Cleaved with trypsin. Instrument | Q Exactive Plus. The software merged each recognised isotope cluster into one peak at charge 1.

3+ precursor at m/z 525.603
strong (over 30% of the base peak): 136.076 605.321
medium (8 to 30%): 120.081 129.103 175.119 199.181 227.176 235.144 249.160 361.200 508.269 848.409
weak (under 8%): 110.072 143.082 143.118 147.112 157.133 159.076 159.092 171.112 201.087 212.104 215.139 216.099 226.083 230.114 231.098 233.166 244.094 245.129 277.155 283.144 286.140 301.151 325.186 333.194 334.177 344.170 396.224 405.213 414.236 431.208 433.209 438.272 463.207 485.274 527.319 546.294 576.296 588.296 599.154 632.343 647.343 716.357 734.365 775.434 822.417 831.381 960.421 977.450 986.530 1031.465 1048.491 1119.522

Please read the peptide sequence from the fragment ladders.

The neutral mass calculated from the precursor m/z 525.603 and charge 3+ is 1573.787 Da.

With water plus a proton (19.018) as the starting point, the y ladder from the C-terminus reads:
y1 175.119: +156.101 = R
y2 361.200: +186.081 = W
y3 508.269: +147.069 = F
y4 605.321: +97.052 = P
y5 734.365: +129.044 = E
y6 848.409: +114.044 = N
y7 977.450: +129.041 = E
y8 1048.491: +71.041 = A
y9 1119.522: +71.031 = A
Interval from the last y ion to the full peptide (MH+): 455.27 = an unresolved gap

Beginning at a proton (1.007), read the b ions from the N-terminus:
b2 227.176: +226.169 = tentatively L/I + L/I
b(n) 527.319: +300.143 = an unresolved gap

The complement of y 1119.522 lies 229.10 from b 227.176: a gap that may be Q + T (this step gives no order)

So far the sequence reads [gap 226.169][gap 229.10]AAENEPFWR, with masses in place of the unread parts.

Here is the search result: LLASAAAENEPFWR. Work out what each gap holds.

Gap 226.169 -> LL (226.168)
Gap 229.10 -> ASA (229.106)
Calculated mass 1573.789 Da; observed 1573.787 Da.

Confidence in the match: very strong, 99%
Ions assigned: imm(F) at 120.08; internal AA at 143.08; internal AS at 159.08; imm(W) at 159.09; y1 at 175.12; a2 at 199.18; internal AE at 201.09; internal ASA-H2O at 212.10; internal EN-CO at 216.10; internal EN-H2O at 226.08; b2 at 227.18; internal ASA at 230.11; internal EN at 244.09; internal PF at 245.13; internal ASAA at 301.15; y2-NH3 at 344.17; y2 at 361.20; internal PFW at 431.21; b5-H2O at 438.27; y3 at 508.27; b6 at 527.32; y4-NH3 at 588.30; y4 at 605.32; y5-H2O at 716.36; y5 at 734.37; y6-NH3 at 831.38; y6 at 848.41; y7-NH3 at 960.42; y7 at 977.45; y8-NH3 at 1031.47; y8 at 1048.49; y9 at 1119.52